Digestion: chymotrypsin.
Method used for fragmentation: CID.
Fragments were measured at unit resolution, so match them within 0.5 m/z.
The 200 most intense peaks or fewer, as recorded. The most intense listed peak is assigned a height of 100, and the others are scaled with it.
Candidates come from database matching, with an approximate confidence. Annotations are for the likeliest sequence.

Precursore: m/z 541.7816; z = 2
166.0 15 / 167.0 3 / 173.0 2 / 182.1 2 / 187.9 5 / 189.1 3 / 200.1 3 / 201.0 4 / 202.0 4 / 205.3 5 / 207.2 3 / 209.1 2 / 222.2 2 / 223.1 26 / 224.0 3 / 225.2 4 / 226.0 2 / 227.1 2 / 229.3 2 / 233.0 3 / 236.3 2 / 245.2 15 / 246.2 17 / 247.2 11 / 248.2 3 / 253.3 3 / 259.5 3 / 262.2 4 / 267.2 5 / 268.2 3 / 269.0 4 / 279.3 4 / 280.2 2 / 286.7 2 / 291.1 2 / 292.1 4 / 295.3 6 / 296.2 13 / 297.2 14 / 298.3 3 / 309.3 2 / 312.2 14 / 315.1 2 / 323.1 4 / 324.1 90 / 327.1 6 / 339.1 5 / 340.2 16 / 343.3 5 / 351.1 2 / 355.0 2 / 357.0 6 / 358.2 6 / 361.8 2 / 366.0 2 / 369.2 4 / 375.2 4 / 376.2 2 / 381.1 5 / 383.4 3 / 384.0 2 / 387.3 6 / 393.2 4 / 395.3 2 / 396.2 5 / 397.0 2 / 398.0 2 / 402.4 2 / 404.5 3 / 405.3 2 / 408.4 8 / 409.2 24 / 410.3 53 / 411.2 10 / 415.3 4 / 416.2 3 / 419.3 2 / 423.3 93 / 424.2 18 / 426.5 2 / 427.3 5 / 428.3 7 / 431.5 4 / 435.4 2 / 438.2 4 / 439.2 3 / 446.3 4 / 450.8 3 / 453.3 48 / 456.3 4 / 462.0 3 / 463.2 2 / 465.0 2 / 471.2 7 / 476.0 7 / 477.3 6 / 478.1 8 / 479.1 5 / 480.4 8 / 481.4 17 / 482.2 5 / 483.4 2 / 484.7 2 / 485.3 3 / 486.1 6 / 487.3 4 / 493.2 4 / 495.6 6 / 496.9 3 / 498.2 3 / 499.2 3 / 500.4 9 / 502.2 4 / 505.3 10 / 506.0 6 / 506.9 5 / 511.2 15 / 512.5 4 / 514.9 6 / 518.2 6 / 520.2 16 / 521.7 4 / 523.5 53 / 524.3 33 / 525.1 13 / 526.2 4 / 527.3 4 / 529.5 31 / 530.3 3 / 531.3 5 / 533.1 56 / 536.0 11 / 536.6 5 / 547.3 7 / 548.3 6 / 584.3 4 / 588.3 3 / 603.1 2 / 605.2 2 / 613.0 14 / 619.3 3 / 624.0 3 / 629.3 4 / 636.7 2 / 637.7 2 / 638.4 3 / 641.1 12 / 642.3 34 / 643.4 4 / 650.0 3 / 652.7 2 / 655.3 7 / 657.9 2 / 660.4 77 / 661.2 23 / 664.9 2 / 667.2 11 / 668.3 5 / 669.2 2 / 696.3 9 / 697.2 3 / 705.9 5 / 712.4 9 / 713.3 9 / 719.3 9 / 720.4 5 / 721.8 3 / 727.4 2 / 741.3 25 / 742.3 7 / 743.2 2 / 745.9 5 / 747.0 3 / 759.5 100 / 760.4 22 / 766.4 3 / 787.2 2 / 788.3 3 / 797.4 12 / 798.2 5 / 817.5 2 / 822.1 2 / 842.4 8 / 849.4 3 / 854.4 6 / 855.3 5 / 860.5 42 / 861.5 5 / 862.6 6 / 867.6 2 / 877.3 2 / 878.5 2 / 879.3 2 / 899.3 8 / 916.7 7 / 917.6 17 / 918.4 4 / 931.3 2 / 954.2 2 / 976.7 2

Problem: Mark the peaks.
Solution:
166.0	y1 +F
223.1	y2 +G
324.1	y3 +T
423.3	y4 +V
696.3	y6 +C[+57.0215]L
797.4	y7 +T
387.3	b4
547.3	b5 +C[+57.0215]
660.4	b6 +L
759.5	b7 +V
860.5	b8 +T
917.6	b9 +G
369.2	b4-H2O
642.3	b6-H2O
533.1	p-H2O²⁺
424.2	y4 13C
643.4	b6-H2O 13C
661.2	b6 13C
697.2	y6 13C
760.4	b7 13C
861.5	b8 13C
918.4	b9 13C

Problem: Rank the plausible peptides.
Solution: ATITC[+57.0215]LVTGF, secure

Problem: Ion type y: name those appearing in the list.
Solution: y1, y2, y3, y4, y6 and y7.

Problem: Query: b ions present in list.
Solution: b4, b5, b6, b7, b8 and b9.